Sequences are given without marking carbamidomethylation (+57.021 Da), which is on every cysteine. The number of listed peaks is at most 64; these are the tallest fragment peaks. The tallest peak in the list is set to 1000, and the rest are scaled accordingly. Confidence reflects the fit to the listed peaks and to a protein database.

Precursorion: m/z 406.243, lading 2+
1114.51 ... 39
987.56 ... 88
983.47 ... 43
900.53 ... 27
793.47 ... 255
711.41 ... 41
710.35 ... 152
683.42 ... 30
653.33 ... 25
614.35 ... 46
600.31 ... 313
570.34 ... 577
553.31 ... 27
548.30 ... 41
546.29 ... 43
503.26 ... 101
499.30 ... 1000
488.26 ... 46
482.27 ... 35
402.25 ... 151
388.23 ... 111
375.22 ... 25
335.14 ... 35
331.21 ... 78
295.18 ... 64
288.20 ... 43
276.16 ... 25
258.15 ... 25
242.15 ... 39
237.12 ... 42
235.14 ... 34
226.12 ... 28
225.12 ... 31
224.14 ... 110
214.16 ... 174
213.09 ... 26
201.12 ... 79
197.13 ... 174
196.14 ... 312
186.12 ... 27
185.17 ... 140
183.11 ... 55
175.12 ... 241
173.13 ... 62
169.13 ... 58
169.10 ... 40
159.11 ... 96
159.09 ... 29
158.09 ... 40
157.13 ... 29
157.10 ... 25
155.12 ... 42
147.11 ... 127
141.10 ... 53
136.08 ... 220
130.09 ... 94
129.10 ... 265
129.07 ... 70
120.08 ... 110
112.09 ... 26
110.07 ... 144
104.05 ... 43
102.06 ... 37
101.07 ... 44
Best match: QIAPAGVR
Confidence: firm
Other contenders: -
Chemical formula: C35H62N12O10
Explained intensity: 41%
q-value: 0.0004
From protein: Uncharacterized protein (Tb08.29H22.140, Q57W16)
Protein positions: 185-192
Neutral mass: 810.471 Da
Explained peaks:
1114.51 ... 39 n/a
987.56 ... 88 n/a
983.47 ... 43 n/a
900.53 ... 27 n/a
793.47 ... 255 n/a
711.41 ... 41 n/a
710.35 ... 152 n/a
683.42 ... 30 y7
653.33 ... 25 n/a
614.35 ... 46 n/a
600.31 ... 313 n/a
570.34 ... 577 y6
553.31 ... 27 y6-17
548.30 ... 41 n/a
546.29 ... 43 n/a
503.26 ... 101 n/a
499.30 ... 1000 y5
488.26 ... 46 n/a
482.27 ... 35 y5-17
402.25 ... 151 y4
388.23 ... 111 n/a
375.22 ... 25 n/a
335.14 ... 35 n/a
331.21 ... 78 y3
295.18 ... 64 b3-18
288.20 ... 43 n/a
276.16 ... 25 n/a
258.15 ... 25 n/a
242.15 ... 39 b2
237.12 ... 42 n/a
235.14 ... 34 n/a
226.12 ... 28 PAG internal
225.12 ... 31 b2-17
224.14 ... 110 b2-18
214.16 ... 174 a2
213.09 ... 26 n/a
201.12 ... 79 n/a
197.13 ... 174 n/a
196.14 ... 312 n/a
186.12 ... 27 n/a
185.17 ... 140 n/a
183.11 ... 55 n/a
175.12 ... 241 y1
173.13 ... 62 n/a
169.13 ... 58 n/a
169.10 ... 40 n/a
159.11 ... 96 n/a
159.09 ... 29 n/a
158.09 ... 40 y1-17
157.13 ... 29 n/a
157.10 ... 25 n/a
155.12 ... 42 n/a
147.11 ... 127 n/a
141.10 ... 53 n/a
136.08 ... 220 n/a
130.09 ... 94 n/a
129.10 ... 265 n/a
129.07 ... 70 n/a
120.08 ... 110 n/a
112.09 ... 26 imm(R-17)
110.07 ... 144 n/a
104.05 ... 43 n/a
102.06 ... 37 n/a
101.07 ... 44 a1

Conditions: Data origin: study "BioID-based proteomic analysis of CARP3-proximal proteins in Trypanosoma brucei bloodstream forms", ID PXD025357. The sample was obtained from Trypanosoma brucei. Sample conditions: material: cells; time: bloodstream form. Digestion enzyme: trypsin. Which instrument? Q Exactive. The peak lists were processed by MaxQuant, which moves fragments of known charge to their 1+ m/z.